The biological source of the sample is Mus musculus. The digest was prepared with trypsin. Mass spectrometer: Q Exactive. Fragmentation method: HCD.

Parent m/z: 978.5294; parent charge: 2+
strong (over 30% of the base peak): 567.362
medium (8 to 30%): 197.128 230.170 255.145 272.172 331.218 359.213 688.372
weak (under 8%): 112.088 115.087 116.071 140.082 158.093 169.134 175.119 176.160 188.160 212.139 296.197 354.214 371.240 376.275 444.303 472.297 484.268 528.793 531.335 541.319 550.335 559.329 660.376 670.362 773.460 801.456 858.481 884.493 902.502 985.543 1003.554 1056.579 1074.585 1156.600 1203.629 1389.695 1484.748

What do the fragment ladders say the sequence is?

For the precursor at m/z 978.5294 in charge state 2+, the neutral mass is 1955.044 Da.

Reading the y ions from the C-terminus, with water plus a proton (19.018) as the start:
y1 175.119: +156.101 = R
y2 272.172: +97.053 = P
y3 371.240: +99.068 = V
y5 567.362: +196.122 = tentatively P + V, order unknown
y? 1484.748: +917.386 = a gap (residues unknown)
How far from the last y ion to MH+? 471.30 = tentatively E + L/I, after taking off the terminal +229.16, order unknown

In the b series, reading runs from the N-terminus and begins at a proton (1.007):
b1 359.213: +358.206 = E with the terminal +229.16
b2 472.297: +113.084 = L/I
b3 559.329: +87.032 = S
b4 688.372: +129.043 = E
b5 801.456: +113.084 = L/I
b6 902.502: +101.046 = T
b7 1003.554: +101.052 = T
b8 1074.585: +71.031 = A
b9 1203.629: +129.044 = E
b? 1389.695: +186.066 = tentatively W, or A + D, or E + G, order unknown

Combined: (+229.16)-ELSELTTAE[gap 186.066][gap 196.122]VPR. These steps give only the mass of each gap. Mass does not tell L from I, so L stands for either.

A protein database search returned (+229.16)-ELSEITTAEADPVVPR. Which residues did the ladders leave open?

186.066: AD, 186.064 by calculation
196.122: PV, 196.121 by calculation
Its calculated mass is 1955.041 Da, and the precursor gives 1955.044.

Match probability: 0.99
What each peak is: 112.09 [immonium R-NH3], 158.09 [y1-NH3+], 169.13 [PV-CO internal], 175.12 [y1+], 197.13 [PV internal], 230.17 [whole tag], 255.15 [y2-NH3+], 272.17 [y2+], 296.20 [PVV internal], 331.22 [a1+], 354.21 [y3-NH3+], 359.21 [b1+], 371.24 [y3+], 444.30 [a2+], 472.30 [b2+], 531.34 [a3+], 541.32 [b3-H2O+], 550.34 [y5-NH3+], 559.33 [b3+], 567.36 [y5+], 660.38 [a4+], 670.36 [b4-H2O+], 688.37 [b4+], 773.46 [a5+], 801.46 [b5+], 884.49 [b6-H2O+], 902.50 [b6+], 985.54 [b7-H2O+], 1003.55 [b7+], 1056.58 [b8-H2O+], 1074.59 [b8+], 1203.63 [b9+], 1389.70 [b11+], 1484.75 [y14+]